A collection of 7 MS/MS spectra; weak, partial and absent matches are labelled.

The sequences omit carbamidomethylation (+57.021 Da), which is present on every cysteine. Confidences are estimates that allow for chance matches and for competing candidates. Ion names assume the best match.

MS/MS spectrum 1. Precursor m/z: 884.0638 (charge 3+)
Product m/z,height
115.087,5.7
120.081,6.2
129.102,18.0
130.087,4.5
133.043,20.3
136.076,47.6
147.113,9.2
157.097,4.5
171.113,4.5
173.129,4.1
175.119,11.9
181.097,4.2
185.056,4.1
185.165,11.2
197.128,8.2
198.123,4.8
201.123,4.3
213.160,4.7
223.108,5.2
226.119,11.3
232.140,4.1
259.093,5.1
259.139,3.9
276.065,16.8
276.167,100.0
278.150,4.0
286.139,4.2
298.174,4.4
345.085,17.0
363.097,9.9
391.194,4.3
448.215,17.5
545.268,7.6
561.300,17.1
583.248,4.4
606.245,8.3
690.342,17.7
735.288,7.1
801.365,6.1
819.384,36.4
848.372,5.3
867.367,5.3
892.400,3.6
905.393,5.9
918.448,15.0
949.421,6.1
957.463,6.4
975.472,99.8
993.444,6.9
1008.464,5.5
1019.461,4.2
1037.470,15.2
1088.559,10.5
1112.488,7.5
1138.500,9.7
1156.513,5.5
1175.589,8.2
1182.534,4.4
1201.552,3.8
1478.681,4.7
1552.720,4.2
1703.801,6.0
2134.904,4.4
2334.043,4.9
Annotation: y(1) = 175.119 | y(2) = 276.167 | y(3) = 391.194 | y(4) = 448.215 | y(5) = 561.300 | y(6) = 690.342 | y(7) = 819.384 | y(8) = 918.448 | y(9) = 975.472 | y(10) = 1088.559 | y(11) = 1175.589 | b(8) = 867.367 | b(10) = 1037.470 | y(2)-NH3 = 259.139 | y(9)-H2O = 957.463 | b(2)-H2O = 197.128 | b(3)-H2O = 298.174 | b(10)-H2O = 1019.461 | b(11)-H2O = 1182.534 | GV-CO internal = 129.102 | GV internal = 157.097 | LG internal = 171.113 | SI-CO internal = 173.129 | SI internal = 201.123 | EE internal = 259.093 | CD internal = 276.065 | GVE internal = 286.139 | CDS-H2O internal = 345.085 | CDS internal = 363.097 | imm(C(cam)) = 133.043 | imm(Y) = 136.076
Putative IDs:
1) LTTPTAEELGYCDSIGVEELGDTR, carrying an aluminium ion in place of three protons (+23.958 Da) at an undetermined site - 90%

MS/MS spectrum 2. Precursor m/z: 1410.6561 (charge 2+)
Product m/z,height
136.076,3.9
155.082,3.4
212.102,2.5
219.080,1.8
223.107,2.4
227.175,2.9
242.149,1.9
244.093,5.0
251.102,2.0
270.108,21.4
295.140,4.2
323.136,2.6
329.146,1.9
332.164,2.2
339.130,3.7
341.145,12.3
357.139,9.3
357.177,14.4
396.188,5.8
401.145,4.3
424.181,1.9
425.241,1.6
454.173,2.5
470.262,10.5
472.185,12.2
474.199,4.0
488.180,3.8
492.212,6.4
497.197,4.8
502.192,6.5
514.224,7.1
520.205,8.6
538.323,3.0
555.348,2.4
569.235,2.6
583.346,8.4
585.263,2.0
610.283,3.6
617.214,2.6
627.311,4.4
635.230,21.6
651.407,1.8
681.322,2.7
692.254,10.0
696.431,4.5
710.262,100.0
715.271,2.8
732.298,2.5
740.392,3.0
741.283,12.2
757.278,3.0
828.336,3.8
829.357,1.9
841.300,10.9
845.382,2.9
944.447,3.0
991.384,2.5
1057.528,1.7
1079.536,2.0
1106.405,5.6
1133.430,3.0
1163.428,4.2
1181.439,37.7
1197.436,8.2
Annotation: y(7) = 710.262 | y(8) = 841.300 | y(12) = 1181.439 | b(3) = 357.177 | b(4) = 470.262 | b(5) = 583.346 | b(6) = 696.431 | y(7)-H2O = 692.254 | y(12)-H2O = 1163.428 | b(10)-NH3 = 1079.536 | a(5) = 555.348 | PG internal = 155.082 | PGG internal = 212.102 | AM[Oxidation] internal = 219.080 | SY-CO internal = 223.107 | IL internal = 227.175 | QI internal = 242.149 | DQ internal = 244.093 | SY internal = 251.102 | PGD internal = 270.108 | IAM[Oxidation] internal = 332.164 | PGGE internal = 341.145 | PGDS internal = 357.139 | N[Deamidated]GNN internal = 401.145 | PGGEM internal = 472.185 | PGDSY internal = 520.205 | PGGEMP internal = 569.235 | PGDSYD internal = 635.230 | imm(Y) = 136.076
Putative IDs:
1) LDQILLN[Deamidated]GNNIAM[Oxidation]LVPGGEMPGDSYDG - 70%
2) LDQILLNGN[Deamidated]NIAM[Oxidation]LVPGGEMPGDSYDG - 10%
3) LDQILLNGNN[Deamidated]IAM[Oxidation]LVPGGEMPGDSYDG - 10%

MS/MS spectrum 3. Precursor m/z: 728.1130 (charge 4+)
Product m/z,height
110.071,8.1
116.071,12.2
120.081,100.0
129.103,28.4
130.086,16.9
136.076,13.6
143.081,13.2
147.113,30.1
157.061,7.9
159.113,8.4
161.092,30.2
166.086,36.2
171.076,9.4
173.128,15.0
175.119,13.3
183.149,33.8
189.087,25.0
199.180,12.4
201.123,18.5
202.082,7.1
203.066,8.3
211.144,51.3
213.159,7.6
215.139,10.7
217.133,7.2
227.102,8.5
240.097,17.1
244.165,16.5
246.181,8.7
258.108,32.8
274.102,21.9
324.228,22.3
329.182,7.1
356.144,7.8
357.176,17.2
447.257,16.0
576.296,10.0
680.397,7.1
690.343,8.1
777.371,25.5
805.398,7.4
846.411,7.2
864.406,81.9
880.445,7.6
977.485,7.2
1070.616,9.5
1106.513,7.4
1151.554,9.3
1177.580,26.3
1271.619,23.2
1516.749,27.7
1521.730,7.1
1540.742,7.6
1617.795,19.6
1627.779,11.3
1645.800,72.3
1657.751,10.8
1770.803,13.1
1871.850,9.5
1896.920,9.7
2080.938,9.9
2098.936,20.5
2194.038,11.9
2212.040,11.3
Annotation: y(1) = 147.113 | y(2) = 246.181 | y(4) = 447.257 | y(5) = 576.296 | y(6) = 690.343 | y(7) = 777.371 | y(8) = 864.406 | y(9) = 977.485 | y(11) = 1151.554 | y(16) = 1770.803 | y(20) = 2098.936 | y(21) = 2212.040 | y(21)++ = 1106.513 | b(2) = 189.087 | b(15) = 1516.749 | b(16) = 1645.800 | y(1)-H2O = 129.103 | y(1)-NH3 = 130.086 | y(20)-H2O = 2080.938 | y(21)-H2O = 2194.038 | b(2)-H2O = 171.076 | b(3)-H2O = 258.108 | b(4)-H2O = 357.176 | b(7)-H2O = 680.397 | b(16)-H2O = 1627.779 | a(2) = 161.092 | a(16) = 1617.795 | IS-CO internal = 173.128 | PL-CO internal = 183.149 | IS internal = 201.123 | SN internal = 202.082 | PL internal = 211.144 | PLI internal = 324.228
Putative IDs:
1) TSSVPLIIGVGDLPEEISSISSNESNVK + a calcium ion in place of two protons (+37.947 Da) (site open) - 90%

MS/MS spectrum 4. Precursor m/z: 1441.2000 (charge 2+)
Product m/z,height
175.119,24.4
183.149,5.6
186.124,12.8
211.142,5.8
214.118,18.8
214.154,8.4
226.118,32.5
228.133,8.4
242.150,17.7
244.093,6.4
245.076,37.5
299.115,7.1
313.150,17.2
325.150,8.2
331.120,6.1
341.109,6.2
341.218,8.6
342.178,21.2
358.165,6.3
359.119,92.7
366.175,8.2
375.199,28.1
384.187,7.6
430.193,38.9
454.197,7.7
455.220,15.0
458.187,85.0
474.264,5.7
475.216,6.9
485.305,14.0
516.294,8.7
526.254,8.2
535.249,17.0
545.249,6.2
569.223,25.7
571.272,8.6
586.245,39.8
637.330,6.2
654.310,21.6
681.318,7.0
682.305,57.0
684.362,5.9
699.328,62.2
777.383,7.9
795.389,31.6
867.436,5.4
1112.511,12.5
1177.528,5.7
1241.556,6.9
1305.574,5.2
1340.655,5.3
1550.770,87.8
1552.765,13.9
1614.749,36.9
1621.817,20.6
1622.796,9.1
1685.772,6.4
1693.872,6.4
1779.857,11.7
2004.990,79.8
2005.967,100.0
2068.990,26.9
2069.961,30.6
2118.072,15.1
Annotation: y(1) = 175.119 | y(3) = 375.199 | y(4) = 474.264 | y(5) = 637.330 | y(13) = 1614.749 | y(18) = 2068.990 | b(2) = 245.076 | b(3) = 359.119 | b(4) = 458.187 | b(5) = 586.245 | b(6) = 699.328 | y(9)-CH4SO = 1112.511 | y(10)-CH4SO = 1241.556 | y(13)-CH4SO = 1550.770 | y(18)-CH4SO = 2004.990 | y(19)-CH4SO = 2118.072 | b(3)-H2O = 341.109 | b(5)-NH3 = 569.223 | b(6)-H2O = 681.318 | b(6)-NH3 = 682.305 | b(7)-NH3 = 795.389 | a(3) = 331.120 | a(4) = 430.193 | LP-CO internal = 183.149 | NV-CO internal = 186.124 | LP internal = 211.142 | NV internal = 214.118 | QI-CO internal = 214.154 | PQ internal = 226.118 | VQ internal = 228.133 | QI internal = 242.150 | EN internal = 244.093 | PQS internal = 313.150 | VQI internal = 341.218 | NVQ internal = 342.178 | PQSA internal = 384.187 | PQSAA internal = 455.220
Putative IDs:
1) DENVQILPQSAAPLVENM[Oxidation]FMYVAER via the M+1 peak - 50%
2) DENVQILPQSAAPLVENMFM[Oxidation]YVAER via the M+1 peak - 45%
Positional isomers that this scan does not fully resolve.

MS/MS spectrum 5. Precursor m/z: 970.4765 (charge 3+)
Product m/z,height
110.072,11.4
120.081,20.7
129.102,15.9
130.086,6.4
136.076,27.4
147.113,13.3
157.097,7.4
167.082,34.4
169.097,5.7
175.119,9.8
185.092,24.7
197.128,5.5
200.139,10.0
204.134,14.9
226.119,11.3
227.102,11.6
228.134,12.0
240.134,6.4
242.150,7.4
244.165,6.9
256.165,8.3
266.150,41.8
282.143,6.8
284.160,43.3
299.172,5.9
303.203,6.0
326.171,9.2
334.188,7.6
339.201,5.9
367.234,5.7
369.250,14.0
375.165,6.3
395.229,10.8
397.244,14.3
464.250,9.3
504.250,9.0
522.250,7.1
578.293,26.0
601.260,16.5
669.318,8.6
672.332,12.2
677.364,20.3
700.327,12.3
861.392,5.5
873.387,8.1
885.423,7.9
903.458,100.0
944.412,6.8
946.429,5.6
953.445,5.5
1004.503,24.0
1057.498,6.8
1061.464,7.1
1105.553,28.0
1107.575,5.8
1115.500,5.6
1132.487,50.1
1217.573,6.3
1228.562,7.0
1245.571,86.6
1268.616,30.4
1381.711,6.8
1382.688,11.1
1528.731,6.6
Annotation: y(1) = 147.113 | y(2) = 204.134 | y(3) = 303.203 | y(5) = 578.293 | y(6) = 677.364 | y(8) = 903.458 | y(9) = 1004.503 | y(10) = 1105.553 | y(11) = 1268.616 | y(12) = 1381.711 | b(5) = 522.250 | b(6) = 669.318 | b(8) = 946.429 | b(10) = 1132.487 | b(11) = 1245.571 | b(14) = 1528.731 | y(1)-H2O = 129.102 | y(1)-NH3 = 130.086 | y(4)-NH3 = 504.250 | a(11) = 1217.573 | VG internal = 157.097 | PS-H2O internal = 167.082 | PS internal = 185.092 | PV internal = 197.128 | PE internal = 227.102 | PSV-H2O internal = 266.150 | PSV internal = 284.160 | PEV internal = 326.171 | PVH internal = 334.188 | VGW[Dioxidation] internal = 375.165 | IPSV internal = 397.244 | PEVGW[Dioxidation] internal = 601.260 | PEVGW[Dioxidation]V internal = 700.327 | imm(H) = 110.072 | imm(F) = 120.081 | imm(Y) = 136.076
Putative IDs:
1) GMPVHFNYDAIPSVIYTTPEVGW[Dioxidation]VGK - 90%
Backbone bonds with an ion: 15 of 25

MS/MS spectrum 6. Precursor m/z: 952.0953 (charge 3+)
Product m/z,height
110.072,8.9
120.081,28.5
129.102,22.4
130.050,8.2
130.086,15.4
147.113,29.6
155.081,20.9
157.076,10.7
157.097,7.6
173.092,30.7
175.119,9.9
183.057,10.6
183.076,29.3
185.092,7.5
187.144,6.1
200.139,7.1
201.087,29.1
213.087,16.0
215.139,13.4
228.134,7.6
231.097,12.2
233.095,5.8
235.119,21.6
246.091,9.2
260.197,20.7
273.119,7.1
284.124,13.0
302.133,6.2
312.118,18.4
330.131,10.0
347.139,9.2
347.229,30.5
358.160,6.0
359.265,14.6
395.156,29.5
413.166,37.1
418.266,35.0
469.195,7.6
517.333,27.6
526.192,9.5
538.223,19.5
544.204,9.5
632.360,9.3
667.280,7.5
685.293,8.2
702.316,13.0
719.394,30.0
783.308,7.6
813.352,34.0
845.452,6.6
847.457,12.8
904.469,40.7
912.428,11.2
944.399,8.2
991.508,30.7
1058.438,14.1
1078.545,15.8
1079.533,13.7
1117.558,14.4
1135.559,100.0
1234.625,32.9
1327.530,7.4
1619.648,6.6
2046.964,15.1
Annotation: y(1) = 147.113 | y(2) = 260.197 | y(3) = 347.229 | y(4) = 418.266 | y(5) = 517.333 | y(6) = 632.360 | y(7) = 719.394 | y(8) = 847.457 | y(9) = 904.469 | y(10) = 991.508 | y(11) = 1078.545 | y(12) = 1135.559 | y(13) = 1234.625 | y(20) = 2046.964 | b(2) = 201.087 | b(3) = 330.131 | b(14) = 1619.648 | y(1)-H2O = 129.102 | y(1)-NH3 = 130.086 | y(12)-H2O = 1117.558 | b(2)-H2O = 183.076 | b(3)-H2O = 312.118 | b(4)-H2O = 413.166 | b(5)-H2O = 544.204 | a(2) = 173.092 | a(3) = 302.133 | VG internal = 157.097 | QV-CO internal = 200.139 | ET-H2O internal = 213.087 | QV internal = 228.134 | ET internal = 231.097 | TM internal = 233.095 | PH internal = 235.119 | MN internal = 246.091 | SGQ internal = 273.119 | TMN internal = 347.139 | PHTSD internal = 538.223 | PHTSDF internal = 685.293 | imm(H) = 110.072 | imm(F) = 120.081
Putative IDs:
1) EAETMNMPHTSDFQVGSSGQSDVASLK via the M+1 peak - 99%
Backbone bonds with an ion: 16 of 26

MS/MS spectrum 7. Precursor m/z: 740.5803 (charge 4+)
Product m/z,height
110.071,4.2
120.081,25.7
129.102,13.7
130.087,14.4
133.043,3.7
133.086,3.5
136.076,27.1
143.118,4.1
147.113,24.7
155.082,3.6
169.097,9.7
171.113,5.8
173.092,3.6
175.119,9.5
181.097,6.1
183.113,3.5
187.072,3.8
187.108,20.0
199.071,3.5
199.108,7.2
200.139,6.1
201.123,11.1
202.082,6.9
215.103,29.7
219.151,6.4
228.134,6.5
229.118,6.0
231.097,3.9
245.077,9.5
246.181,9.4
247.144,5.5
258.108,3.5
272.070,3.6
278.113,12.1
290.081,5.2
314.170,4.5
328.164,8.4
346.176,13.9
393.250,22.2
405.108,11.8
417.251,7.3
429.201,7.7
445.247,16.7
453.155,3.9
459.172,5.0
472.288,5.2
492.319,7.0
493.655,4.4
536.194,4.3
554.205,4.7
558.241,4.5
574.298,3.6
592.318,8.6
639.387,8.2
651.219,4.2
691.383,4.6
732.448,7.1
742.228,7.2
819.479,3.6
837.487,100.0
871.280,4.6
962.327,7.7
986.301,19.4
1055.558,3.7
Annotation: y(1) = 147.113 | y(2) = 246.181 | y(3) = 393.250 | y(4) = 492.319 | y(5) = 639.387 | y(7) = 837.487 | y(9) = 1055.558 | b(2) = 215.103 | b(3) = 314.170 | b(4) = 429.201 | b(6) = 742.228 | b(7) = 871.280 | b(8) = 986.301 | y(1)-H2O = 129.102 | y(1)-NH3 = 130.087 | y(7)-H2O = 819.479 | a(2) = 187.108 | AT-H2O internal = 155.082 | PT-CO internal = 171.113 | AT internal = 173.092 | PT-H2O internal = 181.097 | PT internal = 199.108 | NI-CO internal = 200.139 | DI-CO internal = 201.123 | NS internal = 202.082 | FV-CO internal = 219.151 | NI internal = 228.134 | DI internal = 229.118 | TE internal = 231.097 | ED internal = 245.077 | FV internal = 247.144 | CE-H2O internal = 272.070 | YN internal = 278.113 | CE internal = 290.081 | PTF-H2O internal = 328.164 | PTF internal = 346.176 | CED internal = 405.108 | PTFV internal = 445.247 | PTFVF internal = 592.318 | PTFVFV internal = 691.383 | imm(F) = 120.081 | imm(C(cam)) = 133.043 | imm(Y) = 136.076
Putative IDs:
1) VDVDECEDIATEYNINSMPTFVFVK with an aluminium ion in place of three protons (+23.958 Da) (unlocalised) - 90%

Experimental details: Species listed for the study: Spodoptera frugiperda and Trichoplusia ni. Proteins were cut into peptides with trypsin. Fragments with a clear isotope pattern were recalculated as singly charged ions.